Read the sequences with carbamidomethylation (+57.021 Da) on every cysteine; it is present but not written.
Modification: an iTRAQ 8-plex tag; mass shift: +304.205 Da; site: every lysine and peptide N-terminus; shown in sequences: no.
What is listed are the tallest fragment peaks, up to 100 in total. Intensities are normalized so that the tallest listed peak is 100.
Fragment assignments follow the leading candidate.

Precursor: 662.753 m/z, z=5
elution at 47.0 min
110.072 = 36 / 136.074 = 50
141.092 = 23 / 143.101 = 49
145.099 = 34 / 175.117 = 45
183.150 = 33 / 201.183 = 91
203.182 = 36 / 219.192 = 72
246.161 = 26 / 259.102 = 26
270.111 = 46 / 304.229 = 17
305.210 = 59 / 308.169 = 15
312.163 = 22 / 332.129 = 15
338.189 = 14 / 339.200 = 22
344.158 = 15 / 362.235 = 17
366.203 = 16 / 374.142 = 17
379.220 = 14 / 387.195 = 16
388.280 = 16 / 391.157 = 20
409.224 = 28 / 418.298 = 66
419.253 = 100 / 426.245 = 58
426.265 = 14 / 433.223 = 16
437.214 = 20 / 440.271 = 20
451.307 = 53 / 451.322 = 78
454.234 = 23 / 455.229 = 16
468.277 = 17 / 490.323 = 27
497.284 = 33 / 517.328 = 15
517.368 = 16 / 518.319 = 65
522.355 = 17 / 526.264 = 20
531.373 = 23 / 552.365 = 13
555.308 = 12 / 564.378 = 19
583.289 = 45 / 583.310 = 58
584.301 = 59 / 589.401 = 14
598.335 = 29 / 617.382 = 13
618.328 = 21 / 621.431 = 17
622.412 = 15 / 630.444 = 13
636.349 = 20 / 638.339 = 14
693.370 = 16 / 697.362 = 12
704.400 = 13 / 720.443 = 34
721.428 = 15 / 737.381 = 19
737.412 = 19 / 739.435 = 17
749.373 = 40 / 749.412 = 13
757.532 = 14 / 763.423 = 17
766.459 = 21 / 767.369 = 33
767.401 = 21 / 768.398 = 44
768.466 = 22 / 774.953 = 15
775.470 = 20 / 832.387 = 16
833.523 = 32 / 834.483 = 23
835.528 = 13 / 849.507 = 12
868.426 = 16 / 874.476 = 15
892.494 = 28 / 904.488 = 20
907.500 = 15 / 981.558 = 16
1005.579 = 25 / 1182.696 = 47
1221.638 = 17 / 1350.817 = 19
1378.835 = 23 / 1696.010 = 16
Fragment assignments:
* 451.322 = y1 +K
* 552.365 = y2 +T
* 720.443 = y4 +PA
* 849.507 = y5 +E
* 419.253 = b1 +N
* 518.319 = b2 +V
* 617.382 = b3 +V
* 775.470 = b5 +TG
* 904.488 = b6 +E
* 490.323 = a2
* 589.401 = a3
* 110.072 = imm H
* 305.210 = whole tag
What it could be:
#1 NVVTGEVSDLSVNGLFFAIGHEPATK | 0.90
PTMs: only the fixed ones
Theoretical neutral mass: 3308.7866 Da
Matched intensity: 18%
Bond coverage: 9 of 25
Source protein: Thioredoxin reductase (Ahy_Scaffold1g107240, A0A444WV29)
Protein positions: 274-299
Protein's organism: Arachis hypogaea

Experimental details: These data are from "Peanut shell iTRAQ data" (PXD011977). The origin of the sample is Arachis hypogaea. Protease: trypsin. These spectra were measured on TripleTOF 5600.